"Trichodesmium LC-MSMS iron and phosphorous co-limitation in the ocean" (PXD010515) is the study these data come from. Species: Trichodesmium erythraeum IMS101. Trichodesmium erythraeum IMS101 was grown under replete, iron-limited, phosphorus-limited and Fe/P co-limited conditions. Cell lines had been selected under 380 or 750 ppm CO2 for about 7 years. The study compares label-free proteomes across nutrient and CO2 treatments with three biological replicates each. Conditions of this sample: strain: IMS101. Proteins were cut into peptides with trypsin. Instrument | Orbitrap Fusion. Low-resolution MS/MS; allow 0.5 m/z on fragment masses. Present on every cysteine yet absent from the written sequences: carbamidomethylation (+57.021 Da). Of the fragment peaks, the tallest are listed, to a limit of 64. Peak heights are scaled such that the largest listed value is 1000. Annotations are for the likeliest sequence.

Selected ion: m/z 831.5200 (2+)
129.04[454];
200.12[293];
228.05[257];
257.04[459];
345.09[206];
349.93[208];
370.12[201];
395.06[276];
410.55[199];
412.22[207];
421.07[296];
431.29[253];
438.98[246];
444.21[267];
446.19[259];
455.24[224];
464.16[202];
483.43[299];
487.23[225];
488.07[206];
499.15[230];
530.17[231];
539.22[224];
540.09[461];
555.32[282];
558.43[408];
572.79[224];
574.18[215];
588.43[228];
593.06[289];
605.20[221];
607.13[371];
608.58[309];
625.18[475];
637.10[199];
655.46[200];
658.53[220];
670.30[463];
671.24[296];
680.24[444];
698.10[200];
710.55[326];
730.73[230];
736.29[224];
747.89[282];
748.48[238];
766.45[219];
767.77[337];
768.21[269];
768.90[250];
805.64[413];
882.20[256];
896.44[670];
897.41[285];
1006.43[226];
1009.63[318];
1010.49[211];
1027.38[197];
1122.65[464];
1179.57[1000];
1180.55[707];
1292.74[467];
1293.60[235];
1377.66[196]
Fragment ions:
ion	m/z
b2	129.04
b3	257.04
y3	345.09
b4	370.12
y4	444.21
a5	455.24
b6	540.09
y5-H2O	555.32
y6	670.30
b8-H2O	748.48
b8	766.45
y14++	767.77
y8	896.44
y8 isotope	897.41
y9	1009.63
y9 isotope	1010.49
y10	1122.65
y11	1179.57
y11 isotope	1180.55
y12	1292.74
y12 isotope	1293.60
Interpretation: GAQLLGLIILPEVIGR
ID confidence: high, 99%
Competing matches: n/a
Modified residues: none
Calculated mass: 1661.0240 Da
Mass error: +0.9 ppm
Bonds covered: 10 of 15
Measured neutral mass: 1661.025 Da